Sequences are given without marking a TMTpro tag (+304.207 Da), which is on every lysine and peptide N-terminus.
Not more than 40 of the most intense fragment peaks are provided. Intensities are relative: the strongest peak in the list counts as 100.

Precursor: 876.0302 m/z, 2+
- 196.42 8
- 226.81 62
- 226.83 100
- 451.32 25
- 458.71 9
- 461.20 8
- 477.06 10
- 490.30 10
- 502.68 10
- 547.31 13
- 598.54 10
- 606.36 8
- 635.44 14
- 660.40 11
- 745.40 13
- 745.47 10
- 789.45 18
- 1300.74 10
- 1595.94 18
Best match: NAGIEVVEALK - near certain
Calculated mass: 1750.0486 Da; Error: -1.6 ppm; Cleavages seen: 6 of 10; Neutral mass: 1750.046 Da; Residues whose order the peaks leave open: N1-A2, V6-E8, A9-L10
Fragment assignments:
451.32	y1
490.30	b2
547.31	b3
635.44	y3
660.40	b4
789.45	b5
1300.74	b10

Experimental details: Peptides were generated by digestion with trypsin. The peptides were measured on Orbitrap Fusion Lumos.